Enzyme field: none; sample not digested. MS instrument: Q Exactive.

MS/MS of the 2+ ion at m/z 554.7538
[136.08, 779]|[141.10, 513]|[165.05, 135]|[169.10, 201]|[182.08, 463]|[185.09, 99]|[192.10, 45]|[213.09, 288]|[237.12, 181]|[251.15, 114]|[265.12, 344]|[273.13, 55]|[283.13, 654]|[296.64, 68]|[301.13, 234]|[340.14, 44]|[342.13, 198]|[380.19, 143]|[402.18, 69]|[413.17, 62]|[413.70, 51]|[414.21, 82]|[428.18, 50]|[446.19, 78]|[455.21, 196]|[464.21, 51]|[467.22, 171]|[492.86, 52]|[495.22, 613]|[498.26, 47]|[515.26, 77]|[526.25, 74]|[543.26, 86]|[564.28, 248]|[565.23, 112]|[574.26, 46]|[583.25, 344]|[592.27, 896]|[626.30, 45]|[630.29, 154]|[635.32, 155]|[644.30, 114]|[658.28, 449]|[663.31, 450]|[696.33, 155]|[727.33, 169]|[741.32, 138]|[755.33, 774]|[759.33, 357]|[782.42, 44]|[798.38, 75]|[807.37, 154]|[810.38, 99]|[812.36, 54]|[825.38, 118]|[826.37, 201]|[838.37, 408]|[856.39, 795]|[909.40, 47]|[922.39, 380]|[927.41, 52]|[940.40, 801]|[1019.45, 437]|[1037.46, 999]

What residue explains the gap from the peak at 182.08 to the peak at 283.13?
The residue mass of threonine (T) is 101.05, which matches the gap of 101.05.

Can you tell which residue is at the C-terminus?
Tyrosine, Y.

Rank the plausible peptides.
APDELHYTY
ID confidence: 99%
Competing matches: none close

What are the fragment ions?
1037.46 = y8, 592.27 = int PDELH, 940.40 = y7, 136.08 = imm(Y), 755.33 = int PDELHY, 283.13 = y2, 495.22 = int DELH, 141.10 = a2, 182.08 = y1, 663.31 = b6, 1019.45 = y8-H2O, 922.39 = y7-H2O, 265.12 = y2-H2O, 583.25 = y4, 213.09 = int PD, 301.13 = int HY, 169.10 = b2, 826.37 = b7, 342.13 = int PDE, 455.21 = b8-H2O^2+, 635.32 = a6, 696.33 = y5, 807.37 = y6-H2O, 380.19 = int ELH, 825.38 = y6, 251.15 = int LH, 565.23 = y4-H2O, 185.09 = int PD-CO, 543.26 = int ELHY, 414.21 = int LHY, 446.19 = y3, 515.26 = int LHYT, 798.38 = a7, 526.25 = b5, 402.18 = int HYT, 413.17 = b4, 273.13 = int HY-CO, 927.41 = b8, 464.21 = b8^2+, 428.18 = y3-H2O, 498.26 = a5, 909.40 = b8-H2O

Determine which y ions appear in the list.
y1, y2, y3, y4, y5, y6, y7 and y8.

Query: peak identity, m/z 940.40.
The peak at m/z 940.40 is the ion y7, which here means the last 7 residues (DELHYTY), charge 1+.

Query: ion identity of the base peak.
You are looking at y8 at m/z 1037.46, which corresponds to the last 8 residues (PDELHYTY), charge 1+.